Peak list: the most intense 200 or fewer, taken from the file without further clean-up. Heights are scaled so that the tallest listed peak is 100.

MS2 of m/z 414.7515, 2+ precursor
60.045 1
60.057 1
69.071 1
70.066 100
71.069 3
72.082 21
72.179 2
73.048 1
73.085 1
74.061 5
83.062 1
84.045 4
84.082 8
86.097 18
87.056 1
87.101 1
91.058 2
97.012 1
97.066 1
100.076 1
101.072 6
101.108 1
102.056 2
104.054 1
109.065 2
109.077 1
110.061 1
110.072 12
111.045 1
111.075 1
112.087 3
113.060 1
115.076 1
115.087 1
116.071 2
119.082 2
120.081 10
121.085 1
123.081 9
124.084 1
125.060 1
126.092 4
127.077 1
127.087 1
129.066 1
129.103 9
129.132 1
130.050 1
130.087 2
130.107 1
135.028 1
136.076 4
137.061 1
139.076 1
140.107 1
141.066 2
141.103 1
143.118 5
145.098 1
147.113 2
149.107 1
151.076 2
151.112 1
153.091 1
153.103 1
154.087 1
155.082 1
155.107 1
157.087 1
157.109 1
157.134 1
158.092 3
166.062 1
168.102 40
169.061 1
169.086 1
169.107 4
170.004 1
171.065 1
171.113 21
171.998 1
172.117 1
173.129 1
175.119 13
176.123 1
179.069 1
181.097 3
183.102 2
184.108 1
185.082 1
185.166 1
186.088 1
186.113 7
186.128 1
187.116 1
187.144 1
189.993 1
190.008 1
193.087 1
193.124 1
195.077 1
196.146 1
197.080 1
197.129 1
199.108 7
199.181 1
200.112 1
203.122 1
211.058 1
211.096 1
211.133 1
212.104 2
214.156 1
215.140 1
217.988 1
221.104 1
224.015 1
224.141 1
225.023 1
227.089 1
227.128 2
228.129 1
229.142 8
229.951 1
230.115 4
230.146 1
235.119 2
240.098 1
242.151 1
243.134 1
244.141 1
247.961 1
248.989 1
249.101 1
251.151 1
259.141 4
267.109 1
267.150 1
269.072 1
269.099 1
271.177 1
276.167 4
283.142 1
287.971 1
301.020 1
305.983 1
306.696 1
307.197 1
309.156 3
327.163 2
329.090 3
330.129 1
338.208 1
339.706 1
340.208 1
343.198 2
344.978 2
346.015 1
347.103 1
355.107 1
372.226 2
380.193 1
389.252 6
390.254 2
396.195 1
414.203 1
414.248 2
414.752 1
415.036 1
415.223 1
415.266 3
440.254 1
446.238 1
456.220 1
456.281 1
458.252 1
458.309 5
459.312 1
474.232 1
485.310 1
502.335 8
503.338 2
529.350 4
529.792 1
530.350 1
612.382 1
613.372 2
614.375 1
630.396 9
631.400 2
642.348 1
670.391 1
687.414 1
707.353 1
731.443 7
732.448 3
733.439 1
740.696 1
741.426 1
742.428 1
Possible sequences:
1) PTQLLTR [0.99]
Backbone bonds with an ion: 6 of 6
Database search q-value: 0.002
Protein match: Large ribosomal subunit protein uL13 (rplM, A0A0K2GC42)
Observed mass: 827.488 Da
Assigned peaks: 70.066 [imm P]; 171.113 [a_2]; 86.097 [imm L/I]; 175.119 [y_1]; 630.396 [y_5]; 502.335 [y_4]; 731.443 [y_6]; 199.108 [b_2]; 389.252 [y_3]; 101.072 [imm Q]; 74.061 [imm T]; 84.045 [imm Q-17]; 276.167 [y_2]; 259.141 [y_2-17]; 230.115 [int TQ]; 71.069 [imm P isotope]; 181.097 [b_2-18]; 309.156 [b_3-18]; 112.087 [imm R-17]; 732.448 [y_6 isotope]; 158.092 [y_1-17]; 343.198 [int TQL]; 613.372 [y_5-17]; 631.400 [y_5 isotope]; 212.104 [int TQ-18]; 503.338 [y_4 isotope]; 390.254 [y_3 isotope]; 372.226 [y_3-17]; 197.129 [int LT-18]; 242.151 [int QL]; 612.382 [y_5-18]; 215.140 [int LT]; 306.696 [y_5-18^2+]; 172.117 [a_2 isotope]; 157.109 [y_1-18]; 214.156 [int QL-28]; 176.123 [y_1 isotope]; 87.101 [imm L/I isotope]; 440.254 [b_4]; 200.112 [b_2 isotope]; 614.375 [y_5-17 isotope]; 187.144 [int LT-28]; 485.310 [y_4-17]; 307.197 [y_5-18^2+ isotope]; 414.752 [p^2+]; 456.281 [int TQLL]

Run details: Species: Nitrospira moscoviensis. Peptides were produced with trypsin as the protease. Instrument for these spectra: Q Exactive.